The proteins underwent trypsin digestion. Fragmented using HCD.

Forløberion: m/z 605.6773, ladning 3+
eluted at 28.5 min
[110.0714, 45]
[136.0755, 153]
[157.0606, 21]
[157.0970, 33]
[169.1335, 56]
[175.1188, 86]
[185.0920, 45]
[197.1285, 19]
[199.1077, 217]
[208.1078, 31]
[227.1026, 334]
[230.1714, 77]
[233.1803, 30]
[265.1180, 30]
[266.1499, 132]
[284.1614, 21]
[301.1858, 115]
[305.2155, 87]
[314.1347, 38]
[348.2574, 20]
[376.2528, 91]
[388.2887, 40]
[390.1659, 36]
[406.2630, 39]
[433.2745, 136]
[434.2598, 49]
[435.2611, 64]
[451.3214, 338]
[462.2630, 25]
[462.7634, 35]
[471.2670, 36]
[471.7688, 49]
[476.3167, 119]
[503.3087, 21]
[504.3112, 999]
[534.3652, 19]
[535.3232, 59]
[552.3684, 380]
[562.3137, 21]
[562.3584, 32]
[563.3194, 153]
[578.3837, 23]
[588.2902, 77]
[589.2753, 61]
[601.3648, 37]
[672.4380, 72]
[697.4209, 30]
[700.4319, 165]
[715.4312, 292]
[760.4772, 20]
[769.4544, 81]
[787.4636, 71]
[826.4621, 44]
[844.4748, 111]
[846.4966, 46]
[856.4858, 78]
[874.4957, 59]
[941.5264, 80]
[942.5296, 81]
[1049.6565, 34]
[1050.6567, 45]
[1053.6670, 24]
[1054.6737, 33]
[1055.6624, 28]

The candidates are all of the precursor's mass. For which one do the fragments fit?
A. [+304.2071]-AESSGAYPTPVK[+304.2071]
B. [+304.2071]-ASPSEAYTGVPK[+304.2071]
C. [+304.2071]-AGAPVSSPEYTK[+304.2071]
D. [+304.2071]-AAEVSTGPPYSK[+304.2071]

It is C, [+304.2071]-AGAPVSSPEYTK[+304.2071]. Tally of matched b and y ions: 2 for A, 2 for B, 13 for C and 2 for D.

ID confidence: 0.99
Peak labels:
- immonium Y, 136.0755
- internal SP-CO, 157.0970
- internal PV-CO, 169.1335
- internal SP, 185.0920
- internal PV, 197.1285
- internal PE-CO, 199.1077
- internal PE, 227.1026
- internal YT, 265.1180
- internal PVS-H2O, 266.1499
- internal PVS, 284.1614
- cleaved tag, 305.2155
- internal SPE, 314.1347
- a1, 348.2574
- b1, 376.2528
- internal PEY, 390.1659
- b2, 433.2745
- y1, 451.3214
- y5-H2O²⁺, 462.2630
- y5²⁺, 471.2670
- a3, 476.3167
- b3, 504.3112
- y2, 552.3684
- b4, 601.3648
- a5, 672.4380
- y3-H2O, 697.4209
- b5, 700.4319
- y3, 715.4312
- b6-H2O, 769.4544
- b6, 787.4636
- y4-H2O, 826.4621
- y4, 844.4748
- a7, 846.4966
- b7-H2O, 856.4858
- b7, 874.4957
- y5, 941.5264
- y5 isotope, 942.5296